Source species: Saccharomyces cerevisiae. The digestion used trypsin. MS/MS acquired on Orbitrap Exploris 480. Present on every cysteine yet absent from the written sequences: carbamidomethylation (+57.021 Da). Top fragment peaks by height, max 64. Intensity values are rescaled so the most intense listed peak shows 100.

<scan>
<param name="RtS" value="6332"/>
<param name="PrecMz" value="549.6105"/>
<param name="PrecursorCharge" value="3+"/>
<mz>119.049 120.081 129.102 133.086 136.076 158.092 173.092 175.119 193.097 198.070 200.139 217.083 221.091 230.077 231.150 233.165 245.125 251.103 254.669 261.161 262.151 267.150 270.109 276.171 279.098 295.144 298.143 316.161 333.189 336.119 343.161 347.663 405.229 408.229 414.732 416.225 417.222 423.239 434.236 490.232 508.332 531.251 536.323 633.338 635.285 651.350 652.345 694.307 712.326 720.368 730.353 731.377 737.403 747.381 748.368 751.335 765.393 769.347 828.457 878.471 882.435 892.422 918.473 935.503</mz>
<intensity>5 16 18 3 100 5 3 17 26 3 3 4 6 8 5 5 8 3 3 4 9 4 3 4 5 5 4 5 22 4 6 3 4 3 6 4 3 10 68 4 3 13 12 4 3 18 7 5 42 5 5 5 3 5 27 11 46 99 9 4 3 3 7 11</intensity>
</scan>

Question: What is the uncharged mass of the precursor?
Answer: The calculation (m/z − 1.00728) × 3 returns 1645.810 Da.

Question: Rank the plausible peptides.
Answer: KFFIDNLGYDTASR, very strong

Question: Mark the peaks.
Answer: 120.081 is imm(F), 136.076 is imm(Y), 158.092 is y1-NH3, 173.092 is int. TA, 175.119 is y1, 193.097 is int. GY-CO, 217.083 is int. DT, 221.091 is int. GY, 230.077 is int. DN, 233.165 is int. FI-CO, 245.125 is y2-NH3, 251.103 is int. YD-CO, 261.161 is int. FI, 262.151 is y2, 267.150 is int. FF-CO, 276.171 is b2, 279.098 is int. YD, 295.144 is int. FF, 316.161 is y3-NH3, 333.189 is y3, 336.119 is int. GYD, 343.161 is int. IDN, 347.663 is y6-H2O 2+, 405.229 is b3-H2O, 408.229 is int. FFI, 416.225 is y4-H2O, 423.239 is b3, 434.236 is y4, 490.232 is y9-NH3 2+, 508.332 is a4, 531.251 is y5-H2O, 536.323 is b4, 633.338 is b5-H2O, 651.350 is b5, 712.326 is y6, 737.403 is a6, 747.381 is b6-H2O, 748.368 is b6-NH3, 751.335 is y7-H2O, 765.393 is b6, 769.347 is y7, 878.471 is b7, 882.435 is y8, 918.473 is b8-NH3, 935.503 is b8

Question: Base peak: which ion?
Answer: m/z 136.076 is identified as imm(Y), representing the immonium ion of tyrosine.

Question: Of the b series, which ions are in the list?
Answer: b2, b3, b4, b5, b6, b7 and b8.

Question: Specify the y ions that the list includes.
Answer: y1, y2, y3, y4, y6, y7 and y8.

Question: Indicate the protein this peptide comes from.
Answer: Mitochondrial phosphate carrier protein (MIR1, P23641), residues 99 to 112.